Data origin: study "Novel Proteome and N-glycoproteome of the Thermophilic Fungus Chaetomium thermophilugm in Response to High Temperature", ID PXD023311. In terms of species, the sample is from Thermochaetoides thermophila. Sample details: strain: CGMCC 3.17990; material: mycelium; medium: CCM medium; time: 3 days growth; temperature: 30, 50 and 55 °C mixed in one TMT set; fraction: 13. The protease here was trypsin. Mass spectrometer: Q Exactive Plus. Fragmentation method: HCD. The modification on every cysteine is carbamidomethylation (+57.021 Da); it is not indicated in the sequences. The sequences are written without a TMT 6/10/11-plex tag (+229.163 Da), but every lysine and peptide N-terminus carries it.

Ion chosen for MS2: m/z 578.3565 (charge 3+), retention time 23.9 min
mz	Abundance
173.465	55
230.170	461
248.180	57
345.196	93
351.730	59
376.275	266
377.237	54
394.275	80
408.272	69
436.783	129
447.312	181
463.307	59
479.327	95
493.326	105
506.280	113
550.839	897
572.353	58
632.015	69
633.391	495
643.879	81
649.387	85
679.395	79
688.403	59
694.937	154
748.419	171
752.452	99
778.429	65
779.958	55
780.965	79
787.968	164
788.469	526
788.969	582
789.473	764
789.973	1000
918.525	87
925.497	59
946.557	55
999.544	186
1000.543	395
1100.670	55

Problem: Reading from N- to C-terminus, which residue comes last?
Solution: Residue: lysine (K).

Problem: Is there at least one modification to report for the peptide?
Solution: No reportable modification.

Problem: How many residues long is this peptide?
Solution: Number of residues: 9.

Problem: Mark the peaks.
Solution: {"y1 +K": 376.275, "y2 +A": 447.312, "y3 +W": 633.391, "y4 +D": 748.419, "y6 +GL": 918.525, "y8^2+ +KL": 694.937, "b1 +D": 345.196, "b2^2+ +K": 351.730, "b3^2+ +L": 408.272, "b4^2+ +G": 436.783, "b5^2+ +L": 493.326, "b6 +D": 1100.670, "b6^2+": 550.839, "b7^2+ +W": 643.879, "b8^2+ +A": 679.395, "precursor-H2O^3+": 572.353, "intact tag": 230.170}

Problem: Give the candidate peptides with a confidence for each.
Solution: {"DKLGLDWAK": "99%"}

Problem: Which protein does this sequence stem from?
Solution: 3-ketoacyl-CoA thiolase-like protein (CTHT_0064710, G0SG18, Chaetomium thermophilum), residues 350 to 358.

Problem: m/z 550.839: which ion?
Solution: m/z 550.839 = b6^2+; the first 6 residues (DKLGLD), charge 2+.

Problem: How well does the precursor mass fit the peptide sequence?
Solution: Computed m/z 578.3570, giving -0.9 ppm error.

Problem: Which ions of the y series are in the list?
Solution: y1, y2, y3, y4, y6 and y8.